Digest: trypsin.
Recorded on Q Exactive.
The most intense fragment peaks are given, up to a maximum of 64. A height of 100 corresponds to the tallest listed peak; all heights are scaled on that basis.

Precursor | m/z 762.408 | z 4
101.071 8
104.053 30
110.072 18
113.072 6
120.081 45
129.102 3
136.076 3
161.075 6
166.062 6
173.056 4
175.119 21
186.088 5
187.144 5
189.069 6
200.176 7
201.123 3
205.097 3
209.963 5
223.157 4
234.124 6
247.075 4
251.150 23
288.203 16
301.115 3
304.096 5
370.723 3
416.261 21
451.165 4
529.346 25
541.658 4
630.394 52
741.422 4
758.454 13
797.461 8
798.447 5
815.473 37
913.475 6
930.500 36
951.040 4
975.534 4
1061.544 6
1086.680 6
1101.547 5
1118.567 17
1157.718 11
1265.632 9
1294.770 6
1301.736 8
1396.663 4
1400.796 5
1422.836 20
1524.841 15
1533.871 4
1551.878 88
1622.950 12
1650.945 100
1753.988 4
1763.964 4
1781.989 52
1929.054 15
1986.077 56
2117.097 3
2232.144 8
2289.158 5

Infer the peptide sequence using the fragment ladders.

The precursor is at m/z 762.408, its charge is 4+, and its neutral mass is 3045.603 Da.

Stepping through the y ions from the C-terminus, beginning from water plus a proton (19.018):
y1 175.119: +156.101 = R
y2 288.203: +113.084 = L/I
y3 416.261: +128.058 = Q
y4 529.346: +113.085 = L/I
y5 630.394: +101.048 = T
y6 758.454: +128.060 = Q
y7 815.473: +57.019 = G
y8 930.500: +115.027 = D
y9 1061.544: +131.044 = M
y10 1118.567: +57.023 = G
y11 1265.632: +147.065 = F
y12 1396.663: +131.031 = M
How far from the last y ion to MH+? 1649.95 = an unassigned stretch

From the N-terminus, the b series, with one proton (1.007) as its origin:
b2 251.150: +250.143 = possibly H + L/I (order not shown)
b? 1086.680: +835.530 = an unassigned stretch
b? 1157.718: +71.038 = A
b? 1294.770: +137.052 = H
b? 1422.836: +128.066 = Q
b? 1551.878: +129.042 = E
b? 1650.945: +99.067 = V
b? 1781.989: +131.044 = M
b? 1929.054: +147.065 = F
b? 1986.077: +57.023 = G
b? 2232.144: +246.067 = possibly D + M (order not shown)
b? 2289.158: +57.014 = G

Partial sequence: [250.143 Da][835.530 Da]AHQEVMFGMDGQTLQLR. Each L may be isoleucine.

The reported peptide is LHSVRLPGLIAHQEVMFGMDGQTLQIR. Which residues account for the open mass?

The gap of 250.143 is LH, calculated 250.143.
The gap of 835.530 is SVRLPGLI, calculated 835.528.
Whole peptide: calculated 3045.600 Da, measured 3045.603.

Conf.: 99%
Interpreted peaks: 175.119 (y1 +R) | 288.203 (y2 +I) | 416.261 (y3 +Q) | 529.346 (y4 +L) | 630.394 (y5 +T) | 758.454 (y6 +Q) | 815.473 (y7 +G) | 930.500 (y8 +D) | 1061.544 (y9 +M) | 1118.567 (y10 +G) | 1265.632 (y11 +F) | 1396.663 (y12 +M) | 251.150 (b2 +LH) | 1086.680 (b10) | 1157.718 (b11 +A) | 1294.770 (b12 +H) | 1422.836 (b13 +Q) | 1551.878 (b14 +E) | 1650.945 (b15 +V) | 1781.989 (b16 +M) | 1929.054 (b17 +F) | 1986.077 (b18 +G) | 2232.144 (b20 +MD) | 2289.158 (b21 +G) | 741.422 (y6-NH3) | 370.723 (y6-H2O^2+) | 797.461 (y7-H2O) | 798.447 (y7-NH3) | 913.475 (y8-NH3) | 1101.547 (y10-NH3) | 1533.871 (b14-H2O) | 1763.964 (b16-H2O) | 223.157 (a2) | 1622.950 (a15) | 1753.988 (a16) | 161.075 (internal-GM-CO) | 173.056 (internal-DG) | 186.088 (internal-GQ) | 189.069 (internal-GM) | 205.097 (internal-FG) | 247.075 (internal-MD) | 301.115 (internal-DGQ) | 304.096 (internal-GMD) | 451.165 (internal-FGMD) | 101.071 (immonium Q) | 104.053 (immonium M) | 110.072 (immonium H) | 120.081 (immonium F)